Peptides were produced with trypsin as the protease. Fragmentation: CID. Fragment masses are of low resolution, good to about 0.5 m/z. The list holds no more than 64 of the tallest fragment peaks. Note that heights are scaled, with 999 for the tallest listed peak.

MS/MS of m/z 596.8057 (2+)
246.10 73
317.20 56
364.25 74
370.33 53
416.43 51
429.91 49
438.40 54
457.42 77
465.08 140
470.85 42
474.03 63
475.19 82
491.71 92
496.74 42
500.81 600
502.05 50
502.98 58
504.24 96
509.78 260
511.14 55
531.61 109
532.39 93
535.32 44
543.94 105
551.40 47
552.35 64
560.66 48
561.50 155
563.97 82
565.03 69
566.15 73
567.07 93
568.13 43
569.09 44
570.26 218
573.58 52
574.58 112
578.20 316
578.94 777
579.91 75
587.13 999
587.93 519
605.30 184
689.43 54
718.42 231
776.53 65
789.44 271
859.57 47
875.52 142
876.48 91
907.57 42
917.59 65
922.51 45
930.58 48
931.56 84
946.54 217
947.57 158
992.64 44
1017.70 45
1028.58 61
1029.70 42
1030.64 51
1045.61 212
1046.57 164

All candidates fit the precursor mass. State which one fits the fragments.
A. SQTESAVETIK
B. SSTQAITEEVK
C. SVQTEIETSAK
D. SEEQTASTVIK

B, that is, SSTQAITEEVK. Per candidate, the matched b and y ions number 4 for A, 12 for B, 4 for C and 2 for D.

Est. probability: 0.99
Explained peaks: 246.10 is y2, 504.24 is y4, 605.30 is y5, 718.42 is y6, 789.44 is y7, 917.59 is y8, 509.78 is y9 2+, 475.19 is b5, 689.43 is b7, 500.81 is y9-H2O 2+, 570.26 is b6-H2O, 1028.58 is b10-H2O, 1029.70 is b10-H2O isotope